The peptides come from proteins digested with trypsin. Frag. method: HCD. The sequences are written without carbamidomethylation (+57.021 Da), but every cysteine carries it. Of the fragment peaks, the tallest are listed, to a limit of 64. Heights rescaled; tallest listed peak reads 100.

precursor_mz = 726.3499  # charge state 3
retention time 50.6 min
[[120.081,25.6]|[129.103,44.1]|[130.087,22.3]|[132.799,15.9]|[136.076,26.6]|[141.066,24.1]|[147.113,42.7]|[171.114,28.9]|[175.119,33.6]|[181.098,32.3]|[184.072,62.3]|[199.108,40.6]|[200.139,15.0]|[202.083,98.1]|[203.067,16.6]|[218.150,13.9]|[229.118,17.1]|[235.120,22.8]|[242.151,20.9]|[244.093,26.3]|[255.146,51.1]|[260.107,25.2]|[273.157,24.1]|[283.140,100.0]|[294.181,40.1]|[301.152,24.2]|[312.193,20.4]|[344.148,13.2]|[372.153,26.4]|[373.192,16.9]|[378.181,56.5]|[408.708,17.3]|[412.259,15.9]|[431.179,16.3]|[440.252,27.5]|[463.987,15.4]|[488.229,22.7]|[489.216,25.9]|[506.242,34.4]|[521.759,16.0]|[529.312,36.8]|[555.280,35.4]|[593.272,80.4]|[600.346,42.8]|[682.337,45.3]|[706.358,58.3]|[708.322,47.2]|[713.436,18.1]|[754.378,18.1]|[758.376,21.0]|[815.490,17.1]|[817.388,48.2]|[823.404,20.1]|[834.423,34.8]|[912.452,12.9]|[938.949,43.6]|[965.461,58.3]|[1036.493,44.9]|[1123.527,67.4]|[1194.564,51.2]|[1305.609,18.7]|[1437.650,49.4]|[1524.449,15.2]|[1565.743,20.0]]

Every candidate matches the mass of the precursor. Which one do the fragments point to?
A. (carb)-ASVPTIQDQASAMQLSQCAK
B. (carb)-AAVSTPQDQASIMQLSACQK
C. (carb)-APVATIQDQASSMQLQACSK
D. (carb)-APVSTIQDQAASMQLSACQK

(carb)-ASVPTIQDQASAMQLSQCAK, listed as A. Matched b and y ions per candidate: 15 for A, 6 for B, 5 for C and 9 for D.

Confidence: 0.99
Marked peaks: 283.140 [b3-H2O+]; 202.083 [b2+]; 593.272 [y5+]; 1123.527 [y10+]; 184.072 [b2-H2O+]; 706.358 [y6+]; 965.461 [y8+]; 378.181 [y3+]; 1194.564 [y11+]; 1437.650 [y13+]; 817.388 [y7-NH3+]; 1036.493 [y9+]; 129.103 [y1-H2O+]; 938.949 [y17++]; 147.113 [y1+]; 199.108 [internal-PT]; 294.181 [internal-PTI-H2O]; 555.280 [internal-PTIQD]; 834.423 [y7+]; 506.242 [y4+]; 181.098 [internal-PT-H2O]; 171.114 [internal-PT-CO]; 440.252 [internal-PTIQ]; 372.153 [internal-QDQ]; 244.093 [internal-QD]; 489.216 [y4-NH3+]; 260.107 [internal-MQ]; 301.152 [b3+]; 273.157 [a3+]; 488.229 [y4-H2O+]; 130.087 [y1-NH3+]; 242.151 [internal-IQ]; 312.193 [internal-PTI]; 408.708 [y7-H2O++]; 373.192 [internal-MQL]; 200.139 [y2-H2O+]; 218.150 [y2+]